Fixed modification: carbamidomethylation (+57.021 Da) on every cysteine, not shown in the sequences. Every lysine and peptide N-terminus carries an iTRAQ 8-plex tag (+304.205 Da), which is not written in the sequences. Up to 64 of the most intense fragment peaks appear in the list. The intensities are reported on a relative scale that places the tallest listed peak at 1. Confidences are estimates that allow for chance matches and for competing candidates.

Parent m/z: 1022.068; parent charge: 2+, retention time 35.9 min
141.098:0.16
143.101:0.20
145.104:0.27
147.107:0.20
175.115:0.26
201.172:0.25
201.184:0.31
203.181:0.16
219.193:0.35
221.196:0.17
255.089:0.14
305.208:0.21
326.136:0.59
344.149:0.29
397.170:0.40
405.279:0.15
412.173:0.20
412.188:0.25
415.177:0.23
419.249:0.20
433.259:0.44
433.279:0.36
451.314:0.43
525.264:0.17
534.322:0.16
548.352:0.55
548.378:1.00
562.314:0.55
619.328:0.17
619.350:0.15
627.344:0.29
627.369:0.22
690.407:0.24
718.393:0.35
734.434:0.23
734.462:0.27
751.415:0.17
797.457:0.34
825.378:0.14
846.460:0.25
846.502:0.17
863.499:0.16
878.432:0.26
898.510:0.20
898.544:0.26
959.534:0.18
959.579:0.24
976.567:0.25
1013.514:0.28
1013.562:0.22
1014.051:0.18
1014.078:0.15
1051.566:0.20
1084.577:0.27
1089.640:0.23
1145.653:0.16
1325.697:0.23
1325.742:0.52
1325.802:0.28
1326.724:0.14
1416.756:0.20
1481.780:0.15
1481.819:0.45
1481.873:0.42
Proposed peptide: QEGVGALWTGIGPNIAR
Certainty: 99%
Chemical formula: C84[13C]7H147N26[15N]O26
Cleavages seen: 9 of 16
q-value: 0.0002
Observed mass: 2042.121 Da
Order not fixed by the main ion series: G5-A6, G10-I11, G12-R17
Labelled peaks:
141.098:0.16 (unknown)
143.101:0.20 (unknown)
145.104:0.27 (unknown)
147.107:0.20 (unknown)
175.115:0.26 (unknown)
201.172:0.25 (unknown)
201.184:0.31 (unknown)
203.181:0.16 (unknown)
219.193:0.35 (unknown)
221.196:0.17 (unknown)
255.089:0.14 (unknown)
305.208:0.21 (unknown)
326.136:0.59 (unknown)
344.149:0.29 (unknown)
397.170:0.40 (unknown)
405.279:0.15 (a1+)
412.173:0.20 (unknown)
412.188:0.25 (unknown)
415.177:0.23 (unknown)
419.249:0.20 (unknown)
433.259:0.44 (unknown)
433.279:0.36 (b1+)
451.314:0.43 (unknown)
525.264:0.17 (unknown)
534.322:0.16 (a2+)
548.352:0.55 (unknown)
548.378:1.00 (unknown)
562.314:0.55 (b2+)
619.328:0.17 (b3+)
619.350:0.15 (unknown)
627.344:0.29 (unknown)
627.369:0.22 (y6+)
690.407:0.24 (a4+)
718.393:0.35 (b4+)
734.434:0.23 (unknown)
734.462:0.27 (unknown)
751.415:0.17 (unknown)
797.457:0.34 (y8+)
825.378:0.14 (unknown)
846.460:0.25 (b6+)
846.502:0.17 (unknown)
863.499:0.16 (unknown)
878.432:0.26 (unknown)
898.510:0.20 (y9+)
898.544:0.26 (unknown)
959.534:0.18 (b7+)
959.579:0.24 (unknown)
976.567:0.25 (unknown)
1013.514:0.28 (unknown)
1013.562:0.22 (p-NH3++)
1014.051:0.18 (unknown)
1014.078:0.15 (unknown)
1051.566:0.20 (unknown)
1084.577:0.27 (y10+)
1089.640:0.23 (unknown)
1145.653:0.16 (unknown)
1325.697:0.23 (unknown)
1325.742:0.52 (y13+)
1325.802:0.28 (unknown)
1326.724:0.14 (unknown)
1416.756:0.20 (b11+)
1481.780:0.15 (unknown)
1481.819:0.45 (y15+)
1481.873:0.42 (unknown)

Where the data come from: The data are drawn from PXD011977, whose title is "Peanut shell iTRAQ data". Taxonomy: Arachis hypogaea. Digestion enzyme: trypsin. Instrument | TripleTOF 5600.